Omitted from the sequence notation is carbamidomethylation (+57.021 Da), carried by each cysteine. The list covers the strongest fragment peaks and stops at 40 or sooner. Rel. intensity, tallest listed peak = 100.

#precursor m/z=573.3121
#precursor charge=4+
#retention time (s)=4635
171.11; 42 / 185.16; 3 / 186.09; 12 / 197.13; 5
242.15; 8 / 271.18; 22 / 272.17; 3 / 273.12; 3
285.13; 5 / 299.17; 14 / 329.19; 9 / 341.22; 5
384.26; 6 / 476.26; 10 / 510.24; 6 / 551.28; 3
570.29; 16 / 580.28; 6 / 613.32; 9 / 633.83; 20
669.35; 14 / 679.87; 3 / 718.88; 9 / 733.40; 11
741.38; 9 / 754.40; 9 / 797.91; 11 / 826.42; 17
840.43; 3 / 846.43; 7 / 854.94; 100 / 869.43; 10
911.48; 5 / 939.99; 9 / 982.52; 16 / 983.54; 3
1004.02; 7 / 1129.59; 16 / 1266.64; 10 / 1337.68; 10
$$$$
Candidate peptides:
  AVIGAGIGGSAVAHFLQQHFGPR	99%
Modifications: none | Elemental formula: C104H160N32O27 | Mass error: +2.7 ppm | Intensity explained: 86% | Backbone bonds with an ion: 20 of 22 | Observed mass: 2289.219 Da | Stretches of unproven order: A1-V2, P22-R23
Assigned peaks:
m/z 171.11: b2
m/z 186.09: int. GAG
m/z 242.15: int. LQ
m/z 272.17: y2
m/z 273.12: int. GGSA
m/z 285.13: int. HF
m/z 299.17: int. IGAG
m/z 329.19: y3
m/z 341.22: b4
m/z 476.26: y4
m/z 551.28: y15+++
m/z 570.29: y16+++
m/z 613.32: y5
m/z 633.83: y10++
m/z 669.35: y11++
m/z 718.88: y12++
m/z 741.38: y6
m/z 754.40: y13++
m/z 797.91: y14++
m/z 826.42: y15++
m/z 846.43: y16-NH3++
m/z 854.94: y16++
m/z 869.43: y7
m/z 911.48: y17++
m/z 939.99: y18++
m/z 982.52: y8
m/z 1004.02: y20++
m/z 1129.59: y9
m/z 1266.64: y10
m/z 1337.68: y11

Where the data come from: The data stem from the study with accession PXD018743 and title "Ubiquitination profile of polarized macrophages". Sample: Mus musculus. Sample details: material: macrophages; treatment: interleukin-4; extract: K-ε-GG ubiquitin remnant peptide enrichment. Proteins were proteolysed with trypsin. Setup: Q Exactive, HCD.